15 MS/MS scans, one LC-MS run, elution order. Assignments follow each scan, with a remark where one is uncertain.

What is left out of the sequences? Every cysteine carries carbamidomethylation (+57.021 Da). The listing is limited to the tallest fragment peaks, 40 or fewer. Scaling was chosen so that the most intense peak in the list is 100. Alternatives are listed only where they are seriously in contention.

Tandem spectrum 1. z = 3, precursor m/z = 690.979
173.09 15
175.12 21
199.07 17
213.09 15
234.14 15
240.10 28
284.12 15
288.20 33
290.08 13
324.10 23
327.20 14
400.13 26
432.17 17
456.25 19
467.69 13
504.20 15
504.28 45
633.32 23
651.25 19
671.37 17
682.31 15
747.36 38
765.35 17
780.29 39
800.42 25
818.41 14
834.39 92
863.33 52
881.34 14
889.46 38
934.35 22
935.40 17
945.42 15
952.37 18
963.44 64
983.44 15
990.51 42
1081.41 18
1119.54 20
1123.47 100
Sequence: RS(+79.97)PTEETAETAEPTKESK [0.98]
Monoisotopic mass: 2069.9154 Da; Neutral mass: 2069.915 Da; Residues whose order the peaks leave open: R1-S2, P3-E5, E12-E16, S17-K18
Ion assignments: y3-H2O^2 = 173.09 | y2 = 234.14 | b2 = 324.10 | int PTK = 327.20 | b7-H2O^2 = 432.17 | int EPTK = 456.25 | b8-H2O^2 = 467.69 | b4-H2O = 504.20 | b5 = 651.25 | y6-H2O = 671.37 | b6-H3PO4 = 682.31 | b6 = 780.29 | y7-H2O = 800.42 | y7 = 818.41 | b7-H2O = 863.33 | b7 = 881.34 | y8 = 889.46 | b8-H2O = 934.35 | b8 = 952.37 | b9-H3PO4 = 983.44 | y9 = 990.51 | b9 = 1081.41 | y10 = 1119.54

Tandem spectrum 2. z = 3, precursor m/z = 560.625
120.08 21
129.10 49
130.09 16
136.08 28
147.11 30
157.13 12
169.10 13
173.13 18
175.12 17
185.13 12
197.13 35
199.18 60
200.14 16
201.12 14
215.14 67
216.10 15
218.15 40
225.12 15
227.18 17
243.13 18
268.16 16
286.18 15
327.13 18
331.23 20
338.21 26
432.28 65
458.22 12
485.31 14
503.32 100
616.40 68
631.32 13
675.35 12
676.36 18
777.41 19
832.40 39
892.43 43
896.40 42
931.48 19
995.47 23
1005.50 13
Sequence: LLETNLVTEDEM(+15.99)KK at M+1 [0.85]
Monoisotopic mass: 1677.8495 Da; Neutral mass: 1678.853 Da (M+1 peak); Residues whose order the peaks leave open: E3-L6, T8-K13
Ion assignments: y1-H2O = 129.10 | y1-NH3 = 130.09 | y1 = 147.11 | a2 = 199.18 | b2 = 227.18 | b3-H2O = 338.21 | y7-CH4SO = 832.40 | y7 = 896.40 | y8 = 995.47

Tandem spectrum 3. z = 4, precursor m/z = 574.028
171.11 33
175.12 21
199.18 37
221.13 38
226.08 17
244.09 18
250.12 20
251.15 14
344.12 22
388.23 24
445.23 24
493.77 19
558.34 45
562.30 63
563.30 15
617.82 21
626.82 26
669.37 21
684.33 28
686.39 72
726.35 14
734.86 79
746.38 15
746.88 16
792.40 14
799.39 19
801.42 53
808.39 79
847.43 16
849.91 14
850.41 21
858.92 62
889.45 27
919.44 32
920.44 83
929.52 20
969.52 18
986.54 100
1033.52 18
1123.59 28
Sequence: unidentified
Neutral mass: 2292.083 Da

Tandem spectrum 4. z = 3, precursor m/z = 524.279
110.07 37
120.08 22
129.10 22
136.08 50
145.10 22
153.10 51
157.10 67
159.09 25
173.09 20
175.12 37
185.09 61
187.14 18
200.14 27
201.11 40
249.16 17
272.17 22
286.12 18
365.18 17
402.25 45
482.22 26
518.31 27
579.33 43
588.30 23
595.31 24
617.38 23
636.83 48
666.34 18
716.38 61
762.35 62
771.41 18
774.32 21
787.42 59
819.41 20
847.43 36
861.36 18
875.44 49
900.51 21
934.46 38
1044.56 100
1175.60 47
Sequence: SPIPMGSLAHQIYR at M+1 [0.99]
Monoisotopic mass: 1568.8133 Da; Neutral mass: 1569.815 Da (M+1 peak); Residues whose order the peaks leave open: S1-P2, G6-S7, Q11-Y13
Ion assignments: imm. H = 110.07 | imm. Y = 136.08 | a2 = 157.10 | y1 = 175.12 | b2 = 185.09 | int PMG = 286.12 | y4 = 579.33 | y10^2 = 588.30 | y11^2 = 636.83 | y5 = 716.38 | y6 = 787.42 | y7 = 900.51 | y9 = 1044.56 | y10 = 1175.60

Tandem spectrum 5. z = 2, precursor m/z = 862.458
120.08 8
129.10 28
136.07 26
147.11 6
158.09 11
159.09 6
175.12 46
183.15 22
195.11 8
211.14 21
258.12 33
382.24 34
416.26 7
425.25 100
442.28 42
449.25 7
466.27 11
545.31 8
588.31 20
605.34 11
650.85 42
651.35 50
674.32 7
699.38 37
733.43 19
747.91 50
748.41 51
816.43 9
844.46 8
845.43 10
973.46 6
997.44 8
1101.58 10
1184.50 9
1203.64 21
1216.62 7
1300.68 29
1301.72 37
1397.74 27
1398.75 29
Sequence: DLPPPPSNATPGLPPPR at M+1 [0.90]
Monoisotopic mass: 1721.9101 Da; Neutral mass: 1722.901 Da (M+1 peak); Residues whose order the peaks leave open: D1-L2, P6-T10, P11-L13
Ion assignments: y1-NH3 = 158.09 | y1 = 175.12 | y4-NH3 = 449.25 | y4 = 466.27 | y13^2 = 650.85 | y13^2 M+1 = 651.35 | y14^2 = 699.38 | y7 = 733.43 | y15^2 = 747.91 | y15^2 M+1 = 748.41 | b10-NH3 = 973.46 | y12 = 1203.64 | y13 = 1300.68 | y14 = 1397.74 | y14 M+1 = 1398.75

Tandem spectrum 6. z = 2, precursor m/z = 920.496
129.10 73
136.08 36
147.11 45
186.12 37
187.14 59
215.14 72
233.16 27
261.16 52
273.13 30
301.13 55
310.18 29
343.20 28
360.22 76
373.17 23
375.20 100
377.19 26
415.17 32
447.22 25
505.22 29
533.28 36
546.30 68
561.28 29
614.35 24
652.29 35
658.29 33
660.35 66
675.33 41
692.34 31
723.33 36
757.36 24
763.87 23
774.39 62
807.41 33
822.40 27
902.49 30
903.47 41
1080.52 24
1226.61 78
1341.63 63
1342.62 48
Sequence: TLVGKN(+0.98)FKEVAFDQDK [0.90]
Monoisotopic mass: 1838.9414 Da; Neutral mass: 1838.977 Da; Residues whose order the peaks leave open: T1-L2, G4-K5, F7-E9, D13-D15
Ion assignments: y1-H2O = 129.10 | y1 = 147.11 | a2 = 187.14 | b2 = 215.14 | y3-NH3 = 373.17 | int EVAF = 447.22 | y4 = 505.22 | b6 = 614.35 | y5 = 652.29 | y6 = 723.33 | y13^2 = 763.87 | y7 = 822.40 | y10 = 1226.61 | y11 = 1341.63

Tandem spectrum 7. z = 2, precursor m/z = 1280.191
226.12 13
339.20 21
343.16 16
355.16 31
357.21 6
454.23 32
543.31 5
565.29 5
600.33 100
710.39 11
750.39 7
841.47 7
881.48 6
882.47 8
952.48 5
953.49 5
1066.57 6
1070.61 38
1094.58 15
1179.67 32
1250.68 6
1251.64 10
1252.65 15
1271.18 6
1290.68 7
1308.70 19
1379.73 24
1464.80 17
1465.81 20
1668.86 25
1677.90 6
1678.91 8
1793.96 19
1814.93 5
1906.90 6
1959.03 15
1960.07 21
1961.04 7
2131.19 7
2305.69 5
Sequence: IKDAPLQDGGVGVEPIQ(+0.98)LQPQEVK [0.60] / IKDAPLQDGGVGVEPIQLQPQEVK at M+1 [0.20] / IKDAPLQDGGVGVEPIQLQ(+0.98)PQEVK [0.05]
Neutral mass: 2558.367 Da
Ion assignments for the first candidate: int QP = 226.12 | b3-H2O = 339.20 | int PQE = 355.16 | b3 = 357.21 | y5 = 600.33 | y6-H2O = 710.39 | y7 = 841.47 | b8 = 881.48 | y18-H2O^2 = 952.48 | y8-NH3 = 953.49 | y20^2 = 1066.57 | b11 = 1094.58 | b13 = 1250.68 | parent-H2O^2 = 1271.18 | b14 = 1379.73 | y13 = 1465.81 | y16 = 1678.91 | y17 = 1793.96 | b18-NH3 = 1814.93 | b19 = 1960.07

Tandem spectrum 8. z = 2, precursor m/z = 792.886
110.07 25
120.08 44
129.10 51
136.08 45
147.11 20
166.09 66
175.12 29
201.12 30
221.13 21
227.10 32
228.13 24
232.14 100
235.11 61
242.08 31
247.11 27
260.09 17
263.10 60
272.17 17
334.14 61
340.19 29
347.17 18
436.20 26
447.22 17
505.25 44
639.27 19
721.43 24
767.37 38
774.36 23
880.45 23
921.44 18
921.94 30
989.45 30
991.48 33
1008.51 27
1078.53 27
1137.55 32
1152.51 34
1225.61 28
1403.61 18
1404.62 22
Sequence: DFALEQLKEYDGR at M+1 [0.99]
Monoisotopic mass: 1582.7627 Da; Neutral mass: 1583.757 Da (M+1 peak); Residues whose order the peaks leave open: D1-F2, E9-Y10
Ion assignments: imm. F = 120.08 | imm. Y = 136.08 | y1 = 175.12 | y2 = 232.14 | a2 = 235.11 | b2 = 263.10 | b3 = 334.14 | y3 = 347.17 | b4 = 447.22 | y5 = 639.27 | y6 = 767.37 | y7 = 880.45 | y8-NH3 = 991.48 | y8 = 1008.51 | y9 = 1137.55

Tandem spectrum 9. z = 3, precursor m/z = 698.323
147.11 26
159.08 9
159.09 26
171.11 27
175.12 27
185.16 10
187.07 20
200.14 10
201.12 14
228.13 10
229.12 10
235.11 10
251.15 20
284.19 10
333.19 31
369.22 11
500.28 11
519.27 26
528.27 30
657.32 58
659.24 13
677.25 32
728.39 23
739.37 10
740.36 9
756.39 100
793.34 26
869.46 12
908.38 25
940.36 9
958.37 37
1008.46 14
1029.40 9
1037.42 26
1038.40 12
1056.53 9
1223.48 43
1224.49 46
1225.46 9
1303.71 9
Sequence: KGDNIEVIGEEDCNWWK at M+1 [0.99]
Monoisotopic mass: 2090.9368 Da; Neutral mass: 2091.947 Da (M+1 peak); Residues whose order the peaks leave open: K1-I5, G9-E10, C13-N14
Ion assignments: y1 = 147.11 | int GE-CO = 159.08 | imm. W = 159.09 | int IG = 171.11 | int GE = 187.07 | int NI-CO = 200.14 | int EV-CO = 201.12 | int NI = 228.13 | int EV = 229.12 | y2 = 333.19 | a5 = 500.28 | y3 = 519.27 | b5 = 528.27 | b6 = 657.32 | a7 = 728.39 | b7-NH3 = 739.37 | b7 = 756.39 | y5 = 793.34 | b8 = 869.46 | y6 = 908.38 | y7 = 1037.42 | y9 = 1223.48 | y9 M+1 = 1224.49

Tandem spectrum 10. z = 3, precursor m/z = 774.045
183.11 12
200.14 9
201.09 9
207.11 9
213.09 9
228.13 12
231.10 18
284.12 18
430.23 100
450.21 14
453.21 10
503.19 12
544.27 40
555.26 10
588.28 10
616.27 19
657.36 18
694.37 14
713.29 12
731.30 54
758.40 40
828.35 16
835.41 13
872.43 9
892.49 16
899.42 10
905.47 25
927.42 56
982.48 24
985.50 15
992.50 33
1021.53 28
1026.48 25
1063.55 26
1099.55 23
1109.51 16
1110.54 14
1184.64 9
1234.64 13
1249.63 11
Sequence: YDSHLDPVVTEASFTINPGEK at M+1 [0.99]
Monoisotopic mass: 2318.1067 Da; Neutral mass: 2319.113 Da (M+1 peak); Residues whose order the peaks leave open: Y1-H4, T10-E11, P18-K21
Ion assignments: int IN-CO = 200.14 | int EA = 201.09 | int DP = 213.09 | int IN = 228.13 | int TE = 231.10 | int PGE = 284.12 | y4 = 430.23 | int DSHL = 453.21 | b4 = 503.19 | y5 = 544.27 | b10-H2O^2 = 555.26 | y11-NH3^2 = 588.28 | b5 = 616.27 | y6 = 657.36 | b6-H2O = 713.29 | b6 = 731.30 | y7 = 758.40 | b7 = 828.35 | a8 = 899.42 | y8 = 905.47 | b8 = 927.42 | y9 = 992.50 | b9 = 1026.48 | y10 = 1063.55 | b10-H2O = 1109.51

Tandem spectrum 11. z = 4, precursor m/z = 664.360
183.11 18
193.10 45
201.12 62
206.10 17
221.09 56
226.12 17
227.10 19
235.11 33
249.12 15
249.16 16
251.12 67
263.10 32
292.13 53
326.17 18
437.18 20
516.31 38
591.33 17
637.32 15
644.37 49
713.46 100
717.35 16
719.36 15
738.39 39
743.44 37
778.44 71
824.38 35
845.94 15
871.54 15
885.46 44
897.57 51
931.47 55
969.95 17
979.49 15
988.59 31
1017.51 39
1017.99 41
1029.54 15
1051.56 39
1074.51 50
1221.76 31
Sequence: GYAVAGCPPELM(+15.99)GIGPAVAIPEVLKK at M+1 [0.55]
Neutral mass: 2653.411 Da (M+1 peak)
Ion assignments: a2 = 193.10 | b2 = 221.09 | int GPA = 226.12 | b3 = 292.13 | int PEV = 326.17 | y23^4 = 591.33 | y6 = 713.46 | y8 = 897.57 | y12 = 1221.76

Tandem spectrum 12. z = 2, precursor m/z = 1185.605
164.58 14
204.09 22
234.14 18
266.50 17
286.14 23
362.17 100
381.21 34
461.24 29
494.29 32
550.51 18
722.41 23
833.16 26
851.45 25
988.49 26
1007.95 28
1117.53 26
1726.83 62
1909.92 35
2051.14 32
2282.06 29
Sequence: VFDVALN(+0.98)GEHTVVHELDIFSK [0.80] / VFDVALNGEHTVVHELDIFSK at M+1 [0.05]
Neutral mass: 2369.195 Da
Ion assignments for the first candidate: y2 = 234.14 | int DVA = 286.14 | b3 = 362.17 | y3 = 381.21 | b4 = 461.24 | y4 = 494.29 | y6 = 722.41 | y7 = 851.45 | y8 = 988.49

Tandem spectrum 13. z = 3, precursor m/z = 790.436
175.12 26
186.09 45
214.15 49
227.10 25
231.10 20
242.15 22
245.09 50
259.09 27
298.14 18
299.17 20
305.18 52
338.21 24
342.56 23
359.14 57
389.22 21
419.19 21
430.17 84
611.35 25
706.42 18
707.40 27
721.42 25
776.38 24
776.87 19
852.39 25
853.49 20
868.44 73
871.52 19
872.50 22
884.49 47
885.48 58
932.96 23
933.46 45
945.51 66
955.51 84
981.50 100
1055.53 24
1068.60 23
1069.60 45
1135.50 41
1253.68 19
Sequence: QILAGQLFPM(+15.99)NALAYFAVVTGK at M+1 [0.90]
Monoisotopic mass: 2367.2661 Da; Neutral mass: 2368.286 Da (M+1 peak); Residues whose order the peaks leave open: Q1-I2, L3-Q6, L7-F8, P9-M10, N11-A12, F16-V19, T20-K22
Ion assignments: a2 = 214.15 | b2 = 242.15 | int GQL = 299.17 | y3 = 305.18 | b3-NH3 = 338.21 | int PM(+15.99)N = 359.14 | int QLF = 389.22 | int PM(+15.99)NA = 430.17 | b6 = 611.35 | b7-H2O = 706.42 | b7-NH3 = 707.40 | y7 = 721.42 | b8-H2O = 853.49 | b8 = 871.52 | y8 = 884.49 | y9 = 955.51 | y10 = 1068.60 | y10 M+1 = 1069.60 | y12 = 1253.68

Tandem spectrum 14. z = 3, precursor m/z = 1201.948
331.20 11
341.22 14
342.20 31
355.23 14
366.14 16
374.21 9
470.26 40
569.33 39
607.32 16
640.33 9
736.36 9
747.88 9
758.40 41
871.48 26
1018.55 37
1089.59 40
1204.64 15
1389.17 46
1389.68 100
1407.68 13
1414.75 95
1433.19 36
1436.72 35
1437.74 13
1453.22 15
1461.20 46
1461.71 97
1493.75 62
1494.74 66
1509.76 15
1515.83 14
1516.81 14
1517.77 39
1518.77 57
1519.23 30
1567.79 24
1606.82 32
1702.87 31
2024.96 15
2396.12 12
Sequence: none found
Neutral mass: 3602.822 Da

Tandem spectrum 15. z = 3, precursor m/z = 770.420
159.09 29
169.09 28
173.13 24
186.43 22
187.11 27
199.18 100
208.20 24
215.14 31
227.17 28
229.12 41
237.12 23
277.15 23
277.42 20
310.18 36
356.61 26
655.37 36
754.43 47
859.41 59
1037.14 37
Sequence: IIEALDVPWVSLLSLDSFYK at M+1 [0.90]
Monoisotopic mass: 2307.2402 Da; Neutral mass: 2308.238 Da (M+1 peak); Residues whose order the peaks leave open: E3-D6, P8-L13, S14-F18, Y19-K20
Ion assignments: imm. W = 159.09 | int VS = 187.11 | a2 = 199.18 | b2 = 227.17 | int LD = 229.12 | y2 = 310.18 | b6 = 655.37 | b7 = 754.43 | y7 = 859.41

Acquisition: The biological source of the sample is Mytilus edulis. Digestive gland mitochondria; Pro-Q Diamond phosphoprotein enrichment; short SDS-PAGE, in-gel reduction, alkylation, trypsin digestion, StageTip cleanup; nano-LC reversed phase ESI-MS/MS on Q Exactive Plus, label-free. Recorded for this sample: material: digestive gland mitochondria; extract: phosphoprotein enrichment; treatment: hypoxia-reoxygenation (10 min anoxia, 15 min reoxygenation). Proteins were digested with trypsin.